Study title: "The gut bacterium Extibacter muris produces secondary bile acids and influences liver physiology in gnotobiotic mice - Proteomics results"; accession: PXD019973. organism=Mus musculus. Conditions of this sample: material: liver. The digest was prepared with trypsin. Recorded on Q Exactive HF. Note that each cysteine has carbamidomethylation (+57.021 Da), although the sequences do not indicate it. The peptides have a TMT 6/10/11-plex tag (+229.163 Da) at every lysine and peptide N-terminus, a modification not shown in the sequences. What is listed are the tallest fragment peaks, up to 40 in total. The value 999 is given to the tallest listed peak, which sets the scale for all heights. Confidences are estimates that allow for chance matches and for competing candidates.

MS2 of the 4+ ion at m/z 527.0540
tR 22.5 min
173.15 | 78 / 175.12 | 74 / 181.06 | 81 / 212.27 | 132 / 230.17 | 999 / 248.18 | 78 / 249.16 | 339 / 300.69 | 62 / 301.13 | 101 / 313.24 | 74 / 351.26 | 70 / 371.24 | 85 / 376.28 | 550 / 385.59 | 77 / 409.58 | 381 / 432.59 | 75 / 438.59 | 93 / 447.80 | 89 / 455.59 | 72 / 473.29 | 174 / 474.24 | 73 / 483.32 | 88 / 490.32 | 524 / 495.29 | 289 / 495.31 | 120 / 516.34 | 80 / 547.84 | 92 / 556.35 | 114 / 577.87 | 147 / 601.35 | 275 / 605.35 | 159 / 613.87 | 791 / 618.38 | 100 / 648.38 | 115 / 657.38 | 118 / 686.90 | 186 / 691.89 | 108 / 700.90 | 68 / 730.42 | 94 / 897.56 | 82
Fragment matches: [(230.17, "whole tag"), (613.87, "b7^2"), (376.28, "y1"), (490.32, "y2"), (409.58, "b7^3"), (601.35, "y3-NH3"), (473.29, "y2-NH3"), (605.35, "b7-NH3^2"), (657.38, "b8^2"), (648.38, "b8-H2O^2"), (556.35, "b6^2"), (691.89, "b9-H2O^2"), (618.38, "y3"), (438.59, "b8^3"), (547.84, "b6-NH3^2"), (447.80, "b4-NH3^2"), (483.32, "b5-NH3^2"), (371.24, "b6^3"), (700.90, "b9^2")]
Match: KRPAAEDSSSQNK [99%]
PTMs: only the fixed ones
Monoisotopic mass: 2104.1845 Da
Mass error: +1.1 ppm
Share of listed intensity explained: 67%
Bonds covered: 7 of 12
Species: Mus musculus
Measured neutral mass: 2104.187 Da